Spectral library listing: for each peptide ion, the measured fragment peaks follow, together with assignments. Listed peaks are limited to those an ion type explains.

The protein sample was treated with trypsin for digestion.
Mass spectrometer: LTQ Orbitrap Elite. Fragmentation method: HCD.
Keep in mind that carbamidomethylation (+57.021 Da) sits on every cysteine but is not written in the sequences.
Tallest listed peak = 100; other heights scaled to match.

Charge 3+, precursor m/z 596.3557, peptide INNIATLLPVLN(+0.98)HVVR
- 110.0719=3 <Imm-H>
- 169.1335=18 <int. PV-CO>
- 173.0924=5 <int. AT>
- 175.1195=10 <y1>
- 187.1440=6 <int. TL-CO>
- 197.1291=13 <int. PV>
- 200.1397=18 <a2>
- 211.1088=6 <b2-NH3>
- 215.1399=9 <int. TL>
- 228.1346=42 <b2>
- 229.0935=15 <int. NN>
- 268.1659=31 <int. IAT-H2O>
- 286.1765=13 <int. IAT>
- 299.1724=3 <int. NIA>
- 310.2139=5 <int. LPV>
- 314.1820=4 <a3>
- 325.1511=10 <b3-NH3>
- 342.1775=35 <b3>
- 366.1774=3 <int. LN(+0.98)H>
- 369.7164=4 <y6++>
- 373.2562=6 <y3>
- 400.2202=3 <int. NIAT>
- 427.2680=4 <a4>
- 455.2633=5 <b4>
- 467.7780=21 <y8++>
- 510.3154=58 <y4>
- 524.3230=5 <y9++>
- 609.3377=7 <b6-H2O>
- 610.3172=3 <b6-NH3>
- 625.3428=29 <y5>
- 627.3505=4 <b6>
- 723.4041=3 <b7-NH3>
- 738.4266=31 <y6>
- 740.4330=4 <b7>
- 837.4871=9 <y7>
- 917.5205=6 <y8-NH3>
- 934.5476=100 <y8>
- 1047.6370=13 <y9>
- 1160.7264=4 <y10>
- 1261.7643=5 <y11>
ID confidence: 99%

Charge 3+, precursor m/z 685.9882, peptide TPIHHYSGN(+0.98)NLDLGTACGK
- 110.0714=25 <Imm-H>
- 129.1024=27 <y1-H2O>
- 130.0865=8 <y1-NH3>
- 133.0430=11 <Imm-C(cam)>
- 136.0760=28 <Imm-Y>
- 147.1128=25 <y1>
- 171.1131=20 <a2>
- 199.1079=17 <b2>
- 201.1235=15 <int. LD-CO>
- 204.1347=20 <y2>
- 228.1346=7 <int. NL>
- 229.1184=10 <int. LD>
- 230.0785=9 <int. N(+0.98)N>
- 275.1255=11 <int. HH>
- 364.1654=49 <y3>
- 418.7032=7 <b7++>
- 435.2031=27 <y4>
- 449.2510=12 <b4>
- 504.7316=16 <b9++>
- 536.2515=23 <y5>
- 552.7452=7 <b10-H2O++>
- 558.3170=9 <a5>
- 561.7533=34 <b10++>
- 568.2941=7 <b5-H2O>
- 575.2597=8 <y6-H2O>
- 586.3110=18 <b5>
- 593.2718=100 <y6>
- 618.2889=6 <b11++>
- 667.2905=8 <b12-NH3++>
- 675.8072=13 <b12++>
- 706.3560=40 <y7>
- 749.3779=13 <b6>
- 803.3683=7 <y8-H2O>
- 804.3602=6 <y15++>
- 821.3829=66 <y8>
- 836.4023=7 <b7>
- 893.4214=8 <b8>
- 934.4656=18 <y9>
- 1008.4526=7 <b9>
- 1048.5048=6 <y10>
- 1104.4844=7 <b10-H2O>
- 1122.4983=25 <b10>
- 1350.6056=7 <b12>
ID confidence: 98%

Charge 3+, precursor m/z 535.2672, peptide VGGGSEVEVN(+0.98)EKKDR
- 102.0549=18 <Imm-E>
- 129.1024=100 <a2>
- 157.0974=29 <b2>
- 175.1190=36 <y1>
- 199.0721=7 <int. SE-H2O>
- 201.1232=10 <int. EV-CO>
- 214.1181=7 <b3>
- 217.0821=8 <int. SE>
- 229.1182=11 <int. EV>
- 240.1346=8 <int. EK-H2O>
- 258.1444=6 <int. EK>
- 259.1055=6 <int. GGGS>
- 329.1860=7 <y5-H2O++>
- 331.1254=7 <int. GGSE>
- 395.7057=9 <y6++>
- 418.2427=11 <y3>
- 445.2433=6 <y7++>
- 459.2193=9 <a6>
- 469.2029=9 <b6-H2O>
- 487.2166=9 <b6>
- 509.7629=9 <y8++>
- 546.3366=19 <y4>
- 559.2985=19 <y9++>
- 614.8120=7 <y10-H2O++>
- 623.8180=10 <y10++>
- 667.3342=10 <y11++>
- 675.3803=35 <y5>
- 695.8432=14 <y12++>
- 715.3449=8 <b14++>
- 724.3521=18 <y13++>
- 743.8631=11 <y14-H2O++>
- 752.8665=63 <y14++>
- 772.3970=7 <y6-H2O>
- 773.3781=6 <y6-NH3>
- 790.4062=75 <y6>
- 889.4761=40 <y7>
- 1000.4999=7 <y8-H2O>
- 1018.5177=53 <y8>
- 1117.5865=21 <y9>
ID confidence: 99%